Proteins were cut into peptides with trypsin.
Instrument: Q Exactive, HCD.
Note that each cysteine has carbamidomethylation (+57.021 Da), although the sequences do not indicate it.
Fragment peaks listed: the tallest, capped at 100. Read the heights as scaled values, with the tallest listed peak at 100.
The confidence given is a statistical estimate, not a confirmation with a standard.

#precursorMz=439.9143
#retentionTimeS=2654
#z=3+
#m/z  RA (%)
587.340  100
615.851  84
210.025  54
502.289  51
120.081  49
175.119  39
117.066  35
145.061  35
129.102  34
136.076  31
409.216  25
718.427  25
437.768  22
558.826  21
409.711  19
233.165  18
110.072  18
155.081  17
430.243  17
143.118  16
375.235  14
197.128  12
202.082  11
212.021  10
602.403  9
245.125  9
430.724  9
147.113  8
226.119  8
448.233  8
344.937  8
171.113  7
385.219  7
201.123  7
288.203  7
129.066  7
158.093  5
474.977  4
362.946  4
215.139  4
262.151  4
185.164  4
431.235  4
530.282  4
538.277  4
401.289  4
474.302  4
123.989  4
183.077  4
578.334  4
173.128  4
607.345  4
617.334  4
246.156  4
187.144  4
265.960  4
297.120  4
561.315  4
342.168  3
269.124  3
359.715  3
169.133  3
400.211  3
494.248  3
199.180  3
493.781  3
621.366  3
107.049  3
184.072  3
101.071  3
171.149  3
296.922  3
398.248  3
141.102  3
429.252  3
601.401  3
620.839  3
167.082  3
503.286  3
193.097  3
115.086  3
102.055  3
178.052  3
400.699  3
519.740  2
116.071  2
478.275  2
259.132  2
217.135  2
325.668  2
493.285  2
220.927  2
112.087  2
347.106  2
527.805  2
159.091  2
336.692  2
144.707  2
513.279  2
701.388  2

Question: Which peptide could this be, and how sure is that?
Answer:
1) SGGLERPFVLSR (prob. 0.99)

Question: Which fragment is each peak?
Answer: 587.340: y10^2; 615.851: y11^2; 502.289: y8^2; 120.081: imm. F; 175.119: y1; 117.066: a2; 145.061: b2; 718.427: y6; 437.768: y7^2; 558.826: y9^2; 143.118: internal GL-CO; 375.235: y3; 202.082: b3; 245.125: y2-NH3; 171.113: internal GL; 201.123: internal LS; 158.093: y1-NH3; 262.151: y2; 474.302: y4; 578.334: y10-H2O^2; 173.128: internal LS-CO; 359.715: y6^2; 621.366: y5; 184.072: b3-H2O; 429.252: y7-NH3^2; 102.055: imm. E; 493.285: y8-H2O^2; 112.087: imm. R-NH3

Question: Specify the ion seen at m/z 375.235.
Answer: The signal at m/z 375.235 corresponds to y3, namely the last 3 residues (LSR), charge 1+.

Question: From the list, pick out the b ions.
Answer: b2 and b3.